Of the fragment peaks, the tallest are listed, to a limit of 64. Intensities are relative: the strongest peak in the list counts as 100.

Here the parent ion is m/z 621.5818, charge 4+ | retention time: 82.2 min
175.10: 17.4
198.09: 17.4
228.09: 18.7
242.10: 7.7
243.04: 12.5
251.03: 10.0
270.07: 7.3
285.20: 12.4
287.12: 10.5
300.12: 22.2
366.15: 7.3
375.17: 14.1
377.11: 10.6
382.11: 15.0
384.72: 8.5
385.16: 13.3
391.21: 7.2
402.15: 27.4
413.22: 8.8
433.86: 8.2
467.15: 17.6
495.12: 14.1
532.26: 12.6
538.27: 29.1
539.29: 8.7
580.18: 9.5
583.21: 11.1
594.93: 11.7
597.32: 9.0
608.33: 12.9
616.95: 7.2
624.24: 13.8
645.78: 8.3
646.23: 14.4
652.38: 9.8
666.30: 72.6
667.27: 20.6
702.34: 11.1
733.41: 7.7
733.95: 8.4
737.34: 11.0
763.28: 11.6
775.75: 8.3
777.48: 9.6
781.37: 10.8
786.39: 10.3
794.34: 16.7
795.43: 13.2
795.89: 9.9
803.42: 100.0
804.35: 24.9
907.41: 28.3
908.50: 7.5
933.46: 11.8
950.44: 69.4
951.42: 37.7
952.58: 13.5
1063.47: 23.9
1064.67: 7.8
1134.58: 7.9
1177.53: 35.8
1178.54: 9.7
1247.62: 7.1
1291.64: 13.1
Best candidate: (+57.02)-TKLEDHLEGIINIFHQYSIR, probability 55%; else TK(+57.02)LEDHLEGIINIFHQYSIR, probability 10%
What each peak is for the first candidate: 175.10 y1+ | 375.17 y3+ | 538.27 y4+ | 666.30 y5+ | 803.42 y6+ | 402.15 y6++ | 950.44 y7+ | 1063.47 y8+ | 1177.53 y9+ | 645.78 y10++ | 795.89 y13++ | 652.38 y16+++ | 775.75 y19+++ | 287.12 b2+ | 781.37 b6+ | 391.21 b6++ | 597.32 b10++ | 763.28 b6-H2O+ | 382.11 b3-H2O+ or b6-H2O++ | 786.39 y6-NH3+ or y13-H2O++ | 616.95 prec-H2O++++ | 539.29 y4+ iso1 | 667.27 y5+ iso1 | 804.35 y6+ iso1 | 951.42 y7+ iso1 | 1064.67 y8+ iso1 | 1178.54 y9+ iso1

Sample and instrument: Protein digestion was performed with trypsin. Frag. method: HCD. Fragments were measured at unit resolution, so match them within 0.5 m/z.